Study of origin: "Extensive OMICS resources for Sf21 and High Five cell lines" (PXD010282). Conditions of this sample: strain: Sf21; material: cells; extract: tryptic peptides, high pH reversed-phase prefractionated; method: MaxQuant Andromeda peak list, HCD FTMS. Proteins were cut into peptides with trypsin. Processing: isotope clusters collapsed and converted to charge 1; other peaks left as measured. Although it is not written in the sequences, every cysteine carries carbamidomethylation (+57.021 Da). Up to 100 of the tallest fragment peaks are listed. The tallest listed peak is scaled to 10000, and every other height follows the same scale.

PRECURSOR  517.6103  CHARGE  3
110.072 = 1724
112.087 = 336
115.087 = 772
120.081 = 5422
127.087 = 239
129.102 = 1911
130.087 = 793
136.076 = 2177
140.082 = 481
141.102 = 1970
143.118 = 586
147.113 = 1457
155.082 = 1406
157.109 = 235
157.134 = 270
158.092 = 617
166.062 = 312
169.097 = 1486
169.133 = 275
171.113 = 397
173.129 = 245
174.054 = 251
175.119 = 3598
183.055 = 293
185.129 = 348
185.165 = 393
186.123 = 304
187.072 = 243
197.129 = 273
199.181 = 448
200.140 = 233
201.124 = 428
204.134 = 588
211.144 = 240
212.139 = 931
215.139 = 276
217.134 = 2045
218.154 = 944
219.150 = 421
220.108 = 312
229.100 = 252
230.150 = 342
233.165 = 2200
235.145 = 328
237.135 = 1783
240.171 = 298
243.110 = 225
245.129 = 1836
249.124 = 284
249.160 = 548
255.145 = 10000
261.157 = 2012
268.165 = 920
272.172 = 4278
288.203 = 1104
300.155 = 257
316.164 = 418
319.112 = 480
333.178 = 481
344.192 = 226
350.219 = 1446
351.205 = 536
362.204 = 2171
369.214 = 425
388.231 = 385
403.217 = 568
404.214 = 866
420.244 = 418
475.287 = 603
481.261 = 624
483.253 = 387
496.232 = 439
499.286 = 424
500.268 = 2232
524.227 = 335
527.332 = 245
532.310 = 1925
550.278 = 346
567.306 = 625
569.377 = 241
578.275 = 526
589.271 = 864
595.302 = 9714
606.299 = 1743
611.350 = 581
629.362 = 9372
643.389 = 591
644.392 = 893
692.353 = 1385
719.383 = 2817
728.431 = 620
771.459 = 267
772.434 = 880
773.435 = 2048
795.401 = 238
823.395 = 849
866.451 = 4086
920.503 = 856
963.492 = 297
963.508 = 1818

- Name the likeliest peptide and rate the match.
  VHLMNPMVPGLTGGK
Match probability: 99%
Other possibilities: none in contention

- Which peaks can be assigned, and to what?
  - b5, 595.30
- y7, 629.36
- y4, 362.20
- y3, 261.16
- y6, 532.31
- y1-18, 129.10
- b2, 237.14
- immonium H, 110.07
- y1, 147.11
- b3, 350.22
- b6, 692.35
- internal PGL, 268.17
- b7, 823.40
- y1-17, 130.09
- a5, 567.31
- b4, 481.26
- y8, 728.43
- y5, 475.29
- y2, 204.13
- y7-18, 611.35
- b5-17, 578.28
- internal HLMN, 496.23
- internal PGLT, 369.21
- internal PGLTGG, 483.25
- y2-18, 186.12
- a7, 795.40
- y4-18, 344.19